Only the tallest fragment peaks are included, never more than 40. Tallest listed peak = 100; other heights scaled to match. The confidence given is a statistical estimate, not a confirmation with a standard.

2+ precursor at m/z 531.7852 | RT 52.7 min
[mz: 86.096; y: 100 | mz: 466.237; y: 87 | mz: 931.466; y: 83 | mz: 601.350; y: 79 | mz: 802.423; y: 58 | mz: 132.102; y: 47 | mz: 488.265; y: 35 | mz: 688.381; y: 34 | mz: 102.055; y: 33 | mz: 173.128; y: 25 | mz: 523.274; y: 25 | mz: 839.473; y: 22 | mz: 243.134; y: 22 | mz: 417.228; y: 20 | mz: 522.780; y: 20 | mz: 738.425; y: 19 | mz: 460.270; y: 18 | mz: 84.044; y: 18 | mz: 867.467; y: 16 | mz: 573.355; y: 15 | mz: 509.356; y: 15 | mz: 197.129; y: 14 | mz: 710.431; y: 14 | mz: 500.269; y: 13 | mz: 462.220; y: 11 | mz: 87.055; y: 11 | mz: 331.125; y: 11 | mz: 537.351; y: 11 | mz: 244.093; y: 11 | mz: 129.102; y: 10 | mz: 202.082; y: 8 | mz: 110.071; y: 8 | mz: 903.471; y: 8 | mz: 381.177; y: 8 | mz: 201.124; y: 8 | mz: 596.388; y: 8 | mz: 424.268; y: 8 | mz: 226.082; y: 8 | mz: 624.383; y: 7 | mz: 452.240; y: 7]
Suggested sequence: RLM[Oxidation]ALSNEI - 99%
PTMs: oxidation on M3
Calculated monoisotopic mass: 1061.5539 Da
Mass error: +1.8 ppm
Intensity explained: 88%
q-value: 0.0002
From protein: Myomesin-2 (MYOM2, P54296)
Taxon: Homo sapiens
Measured neutral mass: 1061.556 Da
Fragment matches:
84.044  E-18 immonium
86.096  L/I immonium
87.055  N immonium
102.055  E immonium
132.102  y1
173.128  int LS-28
201.124  int LS
202.082  int SN
226.082  int NE-18
243.134  y2-18
244.093  int NE
331.125  int SNE
417.228  b3
424.268  b4-64
460.270  a4
462.220  y4
466.237  b8^2
488.265  b4
522.780  prec-18^2
523.274  prec-17^2
537.351  b5-64
573.355  a5
601.350  b5
624.383  b6-64
688.381  b6
738.425  b7-64
802.423  b7
867.467  b8-64
903.471  a8
931.466  b8

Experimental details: Sample source (organism): Homo sapiens. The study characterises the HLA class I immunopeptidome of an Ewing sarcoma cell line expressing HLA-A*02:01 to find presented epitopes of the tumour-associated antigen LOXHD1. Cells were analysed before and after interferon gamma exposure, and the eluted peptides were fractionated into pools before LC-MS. Sample details: run type: fraction series; strain: SK-N-MC expressing HLA-A*02:01; material: cells; health: Ewing sarcoma; treatment: interferon gamma; dose: 100 IU/mL; time: 24 h; extract: HLA class I peptides (bb7.2 immunoprecipitation); fraction: 2. Digestion protocol: none (no protease). MS2 spectra: HCD, acquired on Orbitrap Fusion.